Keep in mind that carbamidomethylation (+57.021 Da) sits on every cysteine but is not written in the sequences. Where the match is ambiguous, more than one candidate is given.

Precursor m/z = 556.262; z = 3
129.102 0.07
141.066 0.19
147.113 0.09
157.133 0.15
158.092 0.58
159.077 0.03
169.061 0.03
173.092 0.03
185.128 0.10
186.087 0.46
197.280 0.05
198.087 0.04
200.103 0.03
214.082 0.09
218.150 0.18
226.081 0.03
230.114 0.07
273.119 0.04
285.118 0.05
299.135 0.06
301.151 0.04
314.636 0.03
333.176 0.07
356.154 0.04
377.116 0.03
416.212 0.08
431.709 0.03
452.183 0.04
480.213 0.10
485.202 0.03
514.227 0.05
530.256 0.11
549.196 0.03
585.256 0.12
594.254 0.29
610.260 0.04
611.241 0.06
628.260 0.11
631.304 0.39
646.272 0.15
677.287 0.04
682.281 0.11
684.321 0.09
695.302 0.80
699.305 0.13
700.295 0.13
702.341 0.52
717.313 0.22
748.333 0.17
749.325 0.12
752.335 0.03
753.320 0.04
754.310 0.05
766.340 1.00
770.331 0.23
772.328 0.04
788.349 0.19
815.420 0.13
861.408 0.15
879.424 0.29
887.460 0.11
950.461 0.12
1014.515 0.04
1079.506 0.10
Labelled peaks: {"y1 +K": 147.113, "y2 +A": 218.150, "y3 +D": 333.176, "y4 +M(+15.99)": 480.213, "y5 +N": 594.254, "y6 +T": 695.302, "y7 +A": 766.340, "y8 +L": 879.424, "y9 +A": 950.461, "b2 +NA": 186.087, "b3 +S": 273.119, "b8": 646.272, "b9 +A": 717.313, "b10 +A": 788.349, "y1-H2O": 129.102, "y4-CH4SO": 416.212, "y5-CH4SO": 530.256, "y6-CH4SO": 631.304, "y6-H2O": 677.287, "y7-CH4SO": 702.341, "y7-H2O": 748.333, "y8-CH4SO": 815.420, "y8-H2O": 861.408, "y11-CH4SO": 1014.515, "b2-NH3": 169.061, "b9-H2O": 699.305, "b9-NH3": 700.295, "a2": 158.092, "internal AS-H2O": 141.066, "internal AL-CO": 157.133, "internal AS": 159.077, "internal AT": 173.092, "internal AL": 185.128, "internal GAA": 200.103, "internal ATG": 230.114, "internal ATGA": 301.151}
Plausible peptides: {"NASGSATGAALATNM(+15.99)DAK": "very high, 99%"}
Modifications: oxidation on M15
Chemical formula: C65H111N21O28S
Explained intensity: 80%
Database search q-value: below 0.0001
Source protein: NADH-cytochrome b5 reductase (SMACR_03076, A0A8S8ZR34)
Protein positions: 49-66
Taxon: Sordaria macrospora
Observed mass: 1665.764 Da

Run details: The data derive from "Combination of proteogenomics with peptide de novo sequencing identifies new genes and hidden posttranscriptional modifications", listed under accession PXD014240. Organism(s): Sordaria macrospora. Experimental condition: strain: R19027 (wild type); genotype: wild type; genome: PRJNA391581; material: mycelium; time: 7 days; medium: BMM liquid medium; method: trypsin digestion, pH 8. The protease here was trypsin.